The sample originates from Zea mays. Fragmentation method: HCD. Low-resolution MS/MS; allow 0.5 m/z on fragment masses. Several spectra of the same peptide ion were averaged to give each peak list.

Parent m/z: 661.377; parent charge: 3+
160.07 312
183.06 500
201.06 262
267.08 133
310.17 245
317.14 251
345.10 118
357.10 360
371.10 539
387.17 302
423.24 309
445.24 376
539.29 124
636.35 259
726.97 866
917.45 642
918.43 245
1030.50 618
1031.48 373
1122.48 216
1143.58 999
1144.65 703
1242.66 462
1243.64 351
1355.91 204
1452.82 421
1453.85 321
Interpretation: SVGTANPLVLIDEIDKLGK [99%]
Modifications: none; Molecular formula: C88H152N22O29; Theoretical neutral mass: 1981.1096 Da; Share of listed intensity explained: 64%; Bonds covered: 9 of 18; From protein: Lon protease homolog, mitochondrial (LON2, P93648); Residues: 511-529
Peak annotations:
ion	m/z
y3	317.14
b4	345.10
y4	445.24
y13^2+	726.97
y8	917.45
y9	1030.50
y9 M+1	1031.48
y10	1143.58
y10 M+1	1144.65
y11	1242.66
y11 M+1	1243.64
y12	1355.91
y13	1452.82
y13 M+1	1453.85